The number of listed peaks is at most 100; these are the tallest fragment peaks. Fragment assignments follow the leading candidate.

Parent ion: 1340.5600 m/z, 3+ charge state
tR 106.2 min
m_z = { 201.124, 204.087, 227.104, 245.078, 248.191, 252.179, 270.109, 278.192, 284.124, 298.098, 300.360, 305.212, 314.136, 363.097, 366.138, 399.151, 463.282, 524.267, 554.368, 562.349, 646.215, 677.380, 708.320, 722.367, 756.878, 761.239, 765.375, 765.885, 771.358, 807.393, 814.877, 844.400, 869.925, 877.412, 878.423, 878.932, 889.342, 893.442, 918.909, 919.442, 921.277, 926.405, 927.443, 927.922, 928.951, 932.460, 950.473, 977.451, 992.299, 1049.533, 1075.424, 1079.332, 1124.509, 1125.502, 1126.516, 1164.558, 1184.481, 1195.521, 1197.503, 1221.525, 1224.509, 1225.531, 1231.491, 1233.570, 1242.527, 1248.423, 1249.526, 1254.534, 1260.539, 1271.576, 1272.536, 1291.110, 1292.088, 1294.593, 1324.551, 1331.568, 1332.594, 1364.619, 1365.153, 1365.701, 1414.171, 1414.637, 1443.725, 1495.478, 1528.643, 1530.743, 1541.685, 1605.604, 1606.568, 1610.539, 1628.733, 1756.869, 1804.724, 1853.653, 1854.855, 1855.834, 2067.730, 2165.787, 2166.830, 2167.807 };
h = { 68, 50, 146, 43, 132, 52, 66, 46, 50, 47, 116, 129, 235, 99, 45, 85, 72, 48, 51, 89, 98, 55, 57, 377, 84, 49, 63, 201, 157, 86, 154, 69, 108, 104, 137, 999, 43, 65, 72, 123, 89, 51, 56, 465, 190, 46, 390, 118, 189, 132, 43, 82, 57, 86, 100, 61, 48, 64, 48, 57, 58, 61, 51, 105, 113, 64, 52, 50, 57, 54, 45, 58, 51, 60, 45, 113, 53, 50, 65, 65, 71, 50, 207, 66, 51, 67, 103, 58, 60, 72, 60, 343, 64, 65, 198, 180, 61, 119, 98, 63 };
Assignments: 227.104 -> internal-PE; 245.078 -> internal-ED; 248.191 -> y2; 270.109 -> internal-DPG; 284.124 -> internal-PGE; 305.212 -> y3; 314.136 -> internal-PES; 363.097 -> b3; 399.151 -> internal-DPGE; 463.282 -> y5; 562.349 -> y6; 646.215 -> b6; 677.380 -> y7; 722.367 -> y15-98(2+); 761.239 -> b7; 765.885 -> y16-98(2+); 771.358 -> y15(2+); 814.877 -> y16(2+); 878.932 -> y18-98(2+); 893.442 -> y9; 918.909 -> y18-18(2+); 921.277 -> b8; 927.922 -> y18(2+); 932.460 -> y10-18; 950.473 -> y10; 977.451 -> y19(2+); 992.299 -> b9; 1049.533 -> y11; 1079.332 -> b10; 1164.558 -> y12; 1233.570 -> y13-98; 1331.568 -> y13; 1443.725 -> y15-98; 1495.478 -> b13; 1530.743 -> y16-98; 1541.685 -> y15; 1610.539 -> b14; 1628.733 -> y16; 1756.869 -> y18-98; 1854.855 -> y18; 2165.787 -> b19
What it could be:
* SC(+57.02)DPGEDC(+57.02)ASC(+57.02)QQDEIDVVPESPLS(+79.97)DVGSEDVGTGPK(+4.03), 90%
Mods: carbamidomethylation on C2, carbamidomethylation on C8, carbamidomethylation on C11, phosphorylation on S25 and a SILAC label on K37
Precursor mass error: +9.1 ppm
Matched intensity: 61%
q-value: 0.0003
Protein match: Poly(ADP-ribose) glycohydrolase (PARG, Q86W56)
Residues: 240-276
Organism: Homo sapiens
Stretches of unproven order: S1-D3, P4-E6, C11-Q13, E15-V18, P20-E21, P23-L24, S29-E30, G33-T34, P36-K37

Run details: Species of origin: Homo sapiens. Conditions of this sample: strain: Jurkat (CD22BBz CAR clone) co-incubated with NALM6; material: cells; time: 15 min co-incubation; extract: phosphopeptides (TiO2 and Fe-NTA enrichment); fraction: high pH fraction 6. The enzyme used for digestion was trypsin. Mass spectrometer: Q Exactive HF-X. Fragmentation method: HCD.